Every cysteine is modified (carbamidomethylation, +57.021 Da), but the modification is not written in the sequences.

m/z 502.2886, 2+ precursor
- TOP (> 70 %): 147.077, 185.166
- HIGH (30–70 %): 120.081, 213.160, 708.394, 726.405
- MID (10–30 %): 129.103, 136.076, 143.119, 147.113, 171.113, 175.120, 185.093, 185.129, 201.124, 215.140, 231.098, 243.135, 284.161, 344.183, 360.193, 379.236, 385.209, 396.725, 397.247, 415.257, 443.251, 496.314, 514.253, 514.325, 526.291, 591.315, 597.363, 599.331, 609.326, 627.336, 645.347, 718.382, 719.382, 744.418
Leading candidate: LVTTVTEIAG (99%)
Formula: C44H78N10O16
Error: +2.9 ppm
Share of listed intensity explained: 43%
Backbone bonds with an ion: 5 of 9
Protein: Adenylyl cyclase-associated protein 1 (CAP1, Q01518)
Residues: 466-475
Organism: Homo sapiens
Measured neutral mass: 1002.563 Da
Residues whose order the peaks leave open: L1-V2, T6-E7, A9-G10
Labelled peaks: 147.077 y2, 213.160 b2, 415.257 b4, 514.325 b5, 744.418 b7, 397.247 b4-H2O, 496.314 b5-H2O, 597.363 b6-H2O, 726.405 b7-H2O, 185.166 a2, 344.183 TEI internal, 443.251 VTEI internal

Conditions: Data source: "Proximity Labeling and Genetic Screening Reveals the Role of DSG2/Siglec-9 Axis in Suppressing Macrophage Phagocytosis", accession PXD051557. The sample derives from Homo sapiens. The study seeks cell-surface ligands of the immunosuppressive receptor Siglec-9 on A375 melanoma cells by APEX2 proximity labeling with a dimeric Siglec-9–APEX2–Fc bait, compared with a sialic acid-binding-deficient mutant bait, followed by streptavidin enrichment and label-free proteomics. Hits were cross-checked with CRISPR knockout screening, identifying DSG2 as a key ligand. Conditions of this sample: strain: A375 melanoma cell line; material: cells; extract: streptavidin enrichment of biotinylated proteins. The proteins underwent trypsin digestion. Peptides were fragmented with HCD and the spectra were recorded on Q Exactive.